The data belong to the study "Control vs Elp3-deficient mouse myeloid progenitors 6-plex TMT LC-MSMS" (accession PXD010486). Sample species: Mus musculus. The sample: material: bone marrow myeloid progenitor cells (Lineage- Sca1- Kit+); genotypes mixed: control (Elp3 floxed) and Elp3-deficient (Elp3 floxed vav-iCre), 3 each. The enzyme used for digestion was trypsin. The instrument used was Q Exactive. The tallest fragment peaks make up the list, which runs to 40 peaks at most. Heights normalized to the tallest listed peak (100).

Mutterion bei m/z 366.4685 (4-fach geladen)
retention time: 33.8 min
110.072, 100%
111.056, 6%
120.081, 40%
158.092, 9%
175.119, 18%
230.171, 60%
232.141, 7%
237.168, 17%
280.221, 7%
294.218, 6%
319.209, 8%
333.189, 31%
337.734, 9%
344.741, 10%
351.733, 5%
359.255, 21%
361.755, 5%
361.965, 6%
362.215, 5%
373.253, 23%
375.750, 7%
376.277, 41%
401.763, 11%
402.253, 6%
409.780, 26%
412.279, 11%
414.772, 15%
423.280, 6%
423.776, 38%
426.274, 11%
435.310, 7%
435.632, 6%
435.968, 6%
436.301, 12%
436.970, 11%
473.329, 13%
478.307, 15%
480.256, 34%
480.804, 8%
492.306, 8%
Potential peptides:
1. (+229.16)-K(+229.16)SATHFTGR	confident
Calculated monoisotopic mass: 1461.8458 Da; Precursor mass error: -0.6 ppm; Share of listed intensity explained: 60%; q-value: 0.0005; From protein: NAD(P)H-hydrate epimerase (Naxe, Q8K4Z3)
Labelled peaks: 110.07 is immonium H | 120.08 is immonium F | 158.09 is y1-NH3 | 175.12 is y1 | 230.17 is whole tag | 232.14 is y2 | 294.22 is b1(2+) | 333.19 is y3 | 337.73 is b2(2+) | 361.97 is precursor-H2O(4+) | 362.22 is precursor-NH3(4+) | 373.25 is b3(2+) | 414.77 is b4-H2O(2+) | 423.78 is b4(2+) | 480.26 is y4 | 492.31 is b5(2+)